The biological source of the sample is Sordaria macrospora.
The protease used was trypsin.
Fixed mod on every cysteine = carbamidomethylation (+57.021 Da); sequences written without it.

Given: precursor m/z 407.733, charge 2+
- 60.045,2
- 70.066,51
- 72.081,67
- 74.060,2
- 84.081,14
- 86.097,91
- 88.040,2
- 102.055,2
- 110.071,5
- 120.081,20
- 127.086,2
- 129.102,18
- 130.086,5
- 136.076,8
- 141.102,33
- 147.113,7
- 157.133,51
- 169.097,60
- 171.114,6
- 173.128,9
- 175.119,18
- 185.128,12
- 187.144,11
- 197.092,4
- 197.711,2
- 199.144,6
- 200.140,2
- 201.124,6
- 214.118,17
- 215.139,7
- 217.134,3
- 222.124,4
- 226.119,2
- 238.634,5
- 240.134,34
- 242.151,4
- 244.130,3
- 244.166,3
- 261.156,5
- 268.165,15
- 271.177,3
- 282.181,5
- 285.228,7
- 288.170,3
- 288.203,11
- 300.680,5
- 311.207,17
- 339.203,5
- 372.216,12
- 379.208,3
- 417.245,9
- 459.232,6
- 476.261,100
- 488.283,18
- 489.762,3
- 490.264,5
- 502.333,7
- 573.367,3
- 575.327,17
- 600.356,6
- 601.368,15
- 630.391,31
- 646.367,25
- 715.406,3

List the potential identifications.
  APAVPFGR (confidence 99%)

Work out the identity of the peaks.
70.066  imm P
72.081  imm V
120.081  imm F
141.102  a2
169.097  b2
171.114  internal-AV
175.119  y1
222.124  b3-H2O
238.634  y4^2
240.134  b3
268.165  internal-PAV
288.170  y5^2
311.207  a4
339.203  b4
372.216  y7^2
379.208  y3
459.232  y4-NH3
476.261  y4
575.327  y5
646.367  y6